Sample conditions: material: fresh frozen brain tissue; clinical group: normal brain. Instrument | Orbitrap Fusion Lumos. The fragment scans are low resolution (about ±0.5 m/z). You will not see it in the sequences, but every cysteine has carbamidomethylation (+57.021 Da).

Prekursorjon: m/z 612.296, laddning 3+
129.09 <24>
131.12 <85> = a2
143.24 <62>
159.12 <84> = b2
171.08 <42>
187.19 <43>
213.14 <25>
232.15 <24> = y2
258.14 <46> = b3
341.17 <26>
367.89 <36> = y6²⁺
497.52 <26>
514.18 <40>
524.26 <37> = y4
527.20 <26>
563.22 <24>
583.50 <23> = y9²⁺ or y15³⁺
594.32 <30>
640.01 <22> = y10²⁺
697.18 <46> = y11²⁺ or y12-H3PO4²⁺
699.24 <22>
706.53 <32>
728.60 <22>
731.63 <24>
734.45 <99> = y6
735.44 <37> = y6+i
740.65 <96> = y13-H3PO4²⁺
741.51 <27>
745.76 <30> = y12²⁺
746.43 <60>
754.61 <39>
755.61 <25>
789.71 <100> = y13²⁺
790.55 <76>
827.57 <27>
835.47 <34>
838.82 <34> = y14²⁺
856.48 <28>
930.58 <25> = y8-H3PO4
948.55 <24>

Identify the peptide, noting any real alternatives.
SAVSPDLHIT(+79.97)PIYEGR
Chance of being right: 90%
Close rivals: SAVS(+79.97)PDLHITPIYEGR (5%)

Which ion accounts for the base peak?
The m/z 789.71 peak is y13²⁺, meaning the last 13 residues (SPDLHITPIYEGR), charge 2+.

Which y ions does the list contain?
y2, y4, y6, y10, y12, y13 and y14.

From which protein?
Plakophilin-4 (PKP4, Q99569), residues 403 to 418.